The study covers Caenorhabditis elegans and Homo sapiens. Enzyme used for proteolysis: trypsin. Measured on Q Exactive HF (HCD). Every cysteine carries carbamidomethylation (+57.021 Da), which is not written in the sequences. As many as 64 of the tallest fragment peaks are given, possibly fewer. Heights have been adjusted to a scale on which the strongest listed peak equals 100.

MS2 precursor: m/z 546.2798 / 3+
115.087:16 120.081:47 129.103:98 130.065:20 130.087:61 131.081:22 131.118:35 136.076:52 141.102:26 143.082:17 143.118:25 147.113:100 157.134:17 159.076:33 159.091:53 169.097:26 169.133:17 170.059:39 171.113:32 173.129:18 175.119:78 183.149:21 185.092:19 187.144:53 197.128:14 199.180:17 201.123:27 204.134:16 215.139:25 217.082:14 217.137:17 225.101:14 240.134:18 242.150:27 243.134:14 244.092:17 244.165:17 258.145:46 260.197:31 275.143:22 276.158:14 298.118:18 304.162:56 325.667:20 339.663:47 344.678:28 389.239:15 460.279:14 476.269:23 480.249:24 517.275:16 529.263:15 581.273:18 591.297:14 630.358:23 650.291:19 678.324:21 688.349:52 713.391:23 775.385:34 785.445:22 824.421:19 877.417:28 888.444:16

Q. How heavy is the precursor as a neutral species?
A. Neutral mass: 1635.818 Da; formula: (m/z − 1.00728) × 3.

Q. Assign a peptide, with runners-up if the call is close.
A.
1) APLSHNELSPDSELK	0.99

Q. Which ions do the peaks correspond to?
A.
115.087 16 ?
120.081 47 ?
129.103 98 y1-H2O
130.065 20 ?
130.087 61 y1-NH3
131.081 22 ?
131.118 35 ?
136.076 52 ?
141.102 26 a2
143.082 17 ?
143.118 25 ?
147.113 100 y1
157.134 17 ?
159.076 33 ?
159.091 53 ?
169.097 26 b2
169.133 17 ?
170.059 39 ?
171.113 32 ?
173.129 18 ?
175.119 78 ?
183.149 21 ?
185.092 19 ?
187.144 53 ?
197.128 14 ?
199.180 17 ?
201.123 27 ?
204.134 16 ?
215.139 25 ?
217.082 14 ?
217.137 17 ?
225.101 14 ?
240.134 18 ?
242.150 27 ?
243.134 14 ?
244.092 17 ?
244.165 17 ?
258.145 46 ?
260.197 31 y2
275.143 22 ?
276.158 14 ?
298.118 18 ?
304.162 56 ?
325.667 20 ?
339.663 47 ?
344.678 28 y6(2+)
389.239 15 y3
460.279 14 ?
476.269 23 y4
480.249 24 ?
517.275 16 ?
529.263 15 ?
581.273 18 b11(2+)
591.297 14 y5
630.358 23 ?
650.291 19 ?
678.324 21 y12(2+)
688.349 52 y6
713.391 23 ?
775.385 34 y7
785.445 22 ?
824.421 19 ?
877.417 28 ?
888.444 16 ?

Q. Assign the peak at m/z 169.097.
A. m/z 169.097 is assigned as b2, that is, the first 2 residues (AP), charge 1+.